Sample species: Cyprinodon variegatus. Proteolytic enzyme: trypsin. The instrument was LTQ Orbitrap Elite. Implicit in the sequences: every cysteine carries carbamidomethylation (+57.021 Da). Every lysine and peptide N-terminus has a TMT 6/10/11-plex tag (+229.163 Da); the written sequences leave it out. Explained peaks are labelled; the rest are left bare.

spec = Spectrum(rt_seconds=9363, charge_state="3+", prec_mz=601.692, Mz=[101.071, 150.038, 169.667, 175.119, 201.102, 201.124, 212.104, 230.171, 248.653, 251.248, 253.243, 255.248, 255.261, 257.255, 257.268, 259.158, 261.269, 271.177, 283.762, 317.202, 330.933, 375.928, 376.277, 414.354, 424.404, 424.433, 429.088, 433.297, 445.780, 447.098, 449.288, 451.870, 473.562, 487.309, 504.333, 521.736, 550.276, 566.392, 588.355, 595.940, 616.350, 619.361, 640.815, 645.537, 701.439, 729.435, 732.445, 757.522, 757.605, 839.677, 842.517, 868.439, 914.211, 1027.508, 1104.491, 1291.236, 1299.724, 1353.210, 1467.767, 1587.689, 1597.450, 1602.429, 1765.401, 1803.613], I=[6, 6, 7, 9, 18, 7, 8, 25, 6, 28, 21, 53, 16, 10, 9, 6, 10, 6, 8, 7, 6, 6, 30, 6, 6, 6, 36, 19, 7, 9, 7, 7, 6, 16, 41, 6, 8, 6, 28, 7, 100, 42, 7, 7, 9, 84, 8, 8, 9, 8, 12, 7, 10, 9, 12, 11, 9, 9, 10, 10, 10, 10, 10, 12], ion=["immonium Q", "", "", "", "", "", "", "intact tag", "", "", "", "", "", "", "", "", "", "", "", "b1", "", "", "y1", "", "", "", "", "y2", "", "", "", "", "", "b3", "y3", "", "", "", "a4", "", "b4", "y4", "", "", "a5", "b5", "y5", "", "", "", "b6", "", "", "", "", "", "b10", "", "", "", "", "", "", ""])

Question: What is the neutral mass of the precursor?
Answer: Take the m/z, subtract 1.00728, multiply what remains by 3, and you get 1802.054 Da.

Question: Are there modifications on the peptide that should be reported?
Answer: Yes (deamidation on N10).

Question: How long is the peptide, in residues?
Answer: 13 residues long.

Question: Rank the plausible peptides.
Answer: SLGELIQTLN(deam)AGK
Confidence: almost certain, 99%